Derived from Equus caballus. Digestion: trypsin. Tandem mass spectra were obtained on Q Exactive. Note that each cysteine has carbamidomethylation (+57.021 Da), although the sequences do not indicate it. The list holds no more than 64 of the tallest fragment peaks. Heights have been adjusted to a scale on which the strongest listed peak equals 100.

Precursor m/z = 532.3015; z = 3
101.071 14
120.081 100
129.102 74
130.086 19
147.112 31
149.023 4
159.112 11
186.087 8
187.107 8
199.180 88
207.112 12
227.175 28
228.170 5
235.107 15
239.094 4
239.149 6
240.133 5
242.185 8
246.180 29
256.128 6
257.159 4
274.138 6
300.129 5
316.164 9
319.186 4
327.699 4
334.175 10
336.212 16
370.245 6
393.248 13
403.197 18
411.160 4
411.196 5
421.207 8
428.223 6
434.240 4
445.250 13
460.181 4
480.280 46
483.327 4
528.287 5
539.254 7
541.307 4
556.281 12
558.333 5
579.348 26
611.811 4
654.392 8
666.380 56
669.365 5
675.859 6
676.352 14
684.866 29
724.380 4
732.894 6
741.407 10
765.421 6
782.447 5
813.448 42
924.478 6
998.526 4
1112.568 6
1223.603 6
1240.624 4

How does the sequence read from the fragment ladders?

With a charge of 3+, the precursor at m/z 532.3015 amounts to 1593.883 Da as a neutral molecule.

y series, read from the C-terminus, starting from water plus a proton (19.018):
y1 147.112: +128.094 = K
y2 246.180: +99.068 = V
y3 393.248: +147.068 = F
y4 480.280: +87.032 = S
y5 579.348: +99.068 = V
y6 666.380: +87.032 = S
y7 813.448: +147.068 = F
y9 998.526: +185.078 = possibly A + N, or G + Q (order not shown)
y10 1112.568: +114.042 = N
y11 1240.624: +128.056 = Q
The whole peptide (MH+) lies 354.27 above the last y ion, matching a gap that this step does not resolve

b ladder, read from the N-terminal end, beginning with a proton (1.007):
b2 227.175: +226.168 = perhaps L/I + L/I
b4 483.327: +256.152 = possibly K + Q (order not shown)
b6 654.392: +171.065 = possibly G + N (order not shown)
b7 782.447: +128.055 = Q

The complement of y 1240.624 lies 128.10 from b 227.175: K
The complement of y 998.526 lies 57.02 from b 654.392: G

The steps fix <gap 226.168>KQNGQFSVSFVK, where a mass stands for residues that they leave open.

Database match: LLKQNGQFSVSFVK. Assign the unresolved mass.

Gap 226.168 -> LL (226.168)
Calculated mass 1593.888 Da; observed 1593.883 Da.

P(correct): 0.99
Peak assignments: 147.112: y1+, 246.180: y2+, 393.248: y3+, 480.280: y4+, 579.348: y5+, 666.380: y6+, 813.448: y7+, 998.526: y9+, 1112.568: y10+, 1240.624: y11+, 684.866: y12++, 741.407: y13++, 227.175: b2+, 483.327: b4+, 654.392: b6+, 327.699: b6++, 782.447: b7+, 129.102: y1-H2O+, 130.086: y1-NH3+, 228.170: y2-H2O+, 924.478: y8-NH3+, 1223.603: y11-NH3+, 611.811: y11-H2O++, 675.859: y12-H2O++, 676.352: y12-NH3++, 732.894: y13-NH3++, 319.186: b6-NH3++, 765.421: b7-NH3+, 199.180: a2+, 159.112: int SV-CO, 186.087: int GQ, 187.107: int SV, 207.112: int FS-CO, 235.107: int FS, 242.185: int LK, 256.128: int SVS-H2O, 257.159: int KQ, 274.138: int SVS, 300.129: int QNG, 316.164: int FSV-H2O, 334.175: int FSV, 370.245: int LKQ, 421.207: int FSVS, 428.223: int KQNG, 101.071: imm. Q, 120.081: imm. F